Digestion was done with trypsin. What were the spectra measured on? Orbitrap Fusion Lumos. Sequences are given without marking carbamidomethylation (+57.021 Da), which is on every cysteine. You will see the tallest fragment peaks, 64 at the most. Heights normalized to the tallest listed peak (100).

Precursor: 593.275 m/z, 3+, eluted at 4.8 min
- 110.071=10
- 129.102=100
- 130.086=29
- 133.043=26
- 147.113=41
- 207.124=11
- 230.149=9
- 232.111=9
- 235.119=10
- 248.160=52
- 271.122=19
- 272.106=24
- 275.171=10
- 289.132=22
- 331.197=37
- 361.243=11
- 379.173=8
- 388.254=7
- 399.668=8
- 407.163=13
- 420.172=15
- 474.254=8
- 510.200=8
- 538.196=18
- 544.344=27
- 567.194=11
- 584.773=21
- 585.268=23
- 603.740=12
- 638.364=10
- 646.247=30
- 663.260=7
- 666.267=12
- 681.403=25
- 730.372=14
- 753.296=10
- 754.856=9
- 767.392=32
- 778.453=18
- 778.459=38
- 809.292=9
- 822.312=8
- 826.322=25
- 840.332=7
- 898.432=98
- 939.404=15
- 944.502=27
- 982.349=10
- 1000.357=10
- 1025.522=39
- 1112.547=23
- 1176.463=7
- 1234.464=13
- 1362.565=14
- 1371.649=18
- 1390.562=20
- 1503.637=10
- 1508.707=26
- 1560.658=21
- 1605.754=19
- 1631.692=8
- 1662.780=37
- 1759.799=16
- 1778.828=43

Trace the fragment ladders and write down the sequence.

Precursor neutral mass is 1776.803 Da (m/z 593.275, charge state 3+).

Stepping through the y ions from the C-terminus, beginning from water plus a proton (19.018):
y1 147.113: +128.095 = K
y ion 275.171: +128.058 = a gap that may be Q, or A + G (this step gives no order)
y ion 388.254: +113.083 = L/I
y ion 544.344: +156.090 = a gap that may be R, or G + V (this step gives no order)
y ion 681.403: +137.059 = H
y ion 778.459: +97.056 = P
y ion 1025.522: +247.063 = a gap that may be C(+57.02) + S (this step gives no order)
y ion 1112.547: +87.025 = S
y ion 1371.649: +259.102 = a gap that may be C(+57.02) + V, or M + Q (this step gives no order)
y ion 1508.707: +137.058 = H
y ion 1605.754: +97.047 = P
y ion 1662.780: +57.026 = G
From the end of the y ladder to the whole peptide (MH+): 115.03 = D

b ladder, read from the N-terminal end, beginning with a proton (1.007):
b ion 407.163: +406.156 = a gap of unknown composition
b ion 567.194: +160.031 = C(+57.02)
b ion 666.267: +99.073 = V
b ion 753.296: +87.029 = S
b ion 840.332: +87.036 = S
b ion 1000.357: +160.025 = C(+57.02)
b ion 1234.464: +234.107 = a gap that may be A + Y, or F + S, or H + P (this step gives no order)
b ion 1390.562: +156.098 = a gap that may be R, or G + V (this step gives no order)
b ion 1503.637: +113.075 = L/I
b ion 1560.658: +57.021 = G
b ion 1631.692: +71.034 = A
From the final b ion to the whole peptide (MH+ minus water): 128.11 = K

Reading, N- to C-terminus: DGPHCVSSCPH{156.098}LGAK (unresolved stretches are given as masses). Any L could be I.

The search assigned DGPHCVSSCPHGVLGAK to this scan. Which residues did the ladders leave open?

156.098 Da is GV, whose residues add up to 156.090.
Its calculated mass is 1776.804 Da, and the precursor gives 1776.803.

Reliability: high, 99%
What each peak is: [(110.071, "imm(H)"), (129.102, "y1-H2O"), (130.086, "y1-NH3"), (133.043, "imm(C(cam))"), (147.113, "y1"), (207.124, "int PH-CO"), (235.119, "int PH"), (275.171, "y3"), (379.173, "a4"), (388.254, "y4"), (407.163, "b4"), (544.344, "y6"), (567.194, "b5"), (646.247, "b12²⁺"), (666.267, "b6"), (681.403, "y7"), (753.296, "b7"), (754.856, "y14²⁺"), (778.459, "y8"), (822.312, "b8-H2O"), (840.332, "b8"), (982.349, "b9-H2O"), (1000.357, "b9"), (1025.522, "y10"), (1112.547, "y11"), (1234.464, "b11"), (1362.565, "a13"), (1371.649, "y13"), (1390.562, "b13"), (1503.637, "b14"), (1508.707, "y14"), (1560.658, "b15"), (1605.754, "y15"), (1631.692, "b16"), (1662.780, "y16")]